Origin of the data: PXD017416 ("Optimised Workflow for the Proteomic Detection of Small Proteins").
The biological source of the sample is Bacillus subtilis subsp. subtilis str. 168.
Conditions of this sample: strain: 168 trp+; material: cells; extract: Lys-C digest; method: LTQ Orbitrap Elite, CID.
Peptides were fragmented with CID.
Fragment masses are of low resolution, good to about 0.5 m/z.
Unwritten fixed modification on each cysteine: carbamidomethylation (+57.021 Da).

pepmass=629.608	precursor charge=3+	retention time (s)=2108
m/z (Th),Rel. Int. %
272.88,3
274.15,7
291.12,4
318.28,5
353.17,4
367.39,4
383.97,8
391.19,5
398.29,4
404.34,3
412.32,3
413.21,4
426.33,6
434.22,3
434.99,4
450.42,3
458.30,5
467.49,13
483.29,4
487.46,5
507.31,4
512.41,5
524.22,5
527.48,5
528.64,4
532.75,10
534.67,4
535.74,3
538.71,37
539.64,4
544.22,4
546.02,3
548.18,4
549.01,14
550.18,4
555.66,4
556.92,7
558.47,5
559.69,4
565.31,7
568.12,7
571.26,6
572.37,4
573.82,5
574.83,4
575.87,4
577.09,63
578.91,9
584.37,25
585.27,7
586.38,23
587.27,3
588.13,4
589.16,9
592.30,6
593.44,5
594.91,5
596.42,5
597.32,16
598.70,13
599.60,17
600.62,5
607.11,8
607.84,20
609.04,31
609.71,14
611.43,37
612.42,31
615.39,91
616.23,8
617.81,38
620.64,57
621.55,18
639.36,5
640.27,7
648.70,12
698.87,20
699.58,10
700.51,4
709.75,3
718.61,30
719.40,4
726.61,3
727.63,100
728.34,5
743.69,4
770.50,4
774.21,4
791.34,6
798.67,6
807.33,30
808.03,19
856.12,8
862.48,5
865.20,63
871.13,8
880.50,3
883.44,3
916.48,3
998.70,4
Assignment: [Carbamyl]-DDCGTQAYHDHGIVQK
Confidence: 0.75
Runners-up: another sequence or form 0.25
Labelled peaks:
274.15: b2
434.22: b3
467.49: y8^2+
487.46: y4
538.71: y14^3+ or b14^3+
549.01: y9^2+
577.09: y15^3+
584.37: y10^2+
592.30: b5
648.70: y11^2+
698.87: y12^2+
727.63: y13^2+
791.34: b7
865.20: y15^2+